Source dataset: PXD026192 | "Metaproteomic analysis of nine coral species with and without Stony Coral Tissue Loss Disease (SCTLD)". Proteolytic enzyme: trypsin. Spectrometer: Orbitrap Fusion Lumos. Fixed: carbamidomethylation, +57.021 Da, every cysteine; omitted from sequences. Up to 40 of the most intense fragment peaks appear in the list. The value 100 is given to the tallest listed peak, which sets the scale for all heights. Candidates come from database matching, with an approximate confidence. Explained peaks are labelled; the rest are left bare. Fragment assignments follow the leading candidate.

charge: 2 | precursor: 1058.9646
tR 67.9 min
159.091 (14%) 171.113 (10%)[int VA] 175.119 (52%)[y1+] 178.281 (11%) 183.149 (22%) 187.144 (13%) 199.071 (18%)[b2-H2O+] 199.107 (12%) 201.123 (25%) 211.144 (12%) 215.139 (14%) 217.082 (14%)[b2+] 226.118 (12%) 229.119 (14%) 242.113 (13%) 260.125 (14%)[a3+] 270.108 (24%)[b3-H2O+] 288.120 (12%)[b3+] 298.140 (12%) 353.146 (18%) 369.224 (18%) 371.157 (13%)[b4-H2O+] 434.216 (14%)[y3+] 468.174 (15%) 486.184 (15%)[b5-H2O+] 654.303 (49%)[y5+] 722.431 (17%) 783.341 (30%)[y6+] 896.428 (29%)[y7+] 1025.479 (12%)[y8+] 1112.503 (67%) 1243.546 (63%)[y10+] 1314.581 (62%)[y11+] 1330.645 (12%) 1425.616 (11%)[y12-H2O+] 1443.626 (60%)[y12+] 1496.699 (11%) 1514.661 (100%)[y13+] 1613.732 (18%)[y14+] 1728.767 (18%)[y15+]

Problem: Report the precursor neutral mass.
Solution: Neutral mass = 2 × (m/z − 1.00728) = 2115.915 Da.

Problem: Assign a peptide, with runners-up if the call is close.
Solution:
  ESATDVAEAM[+15.9949]AEIEGYMQR [0.99]

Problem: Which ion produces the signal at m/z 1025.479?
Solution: m/z: 1025.479 | Ion: y8+ | Description: the last 8 residues (EIEGYMQR), charge 1+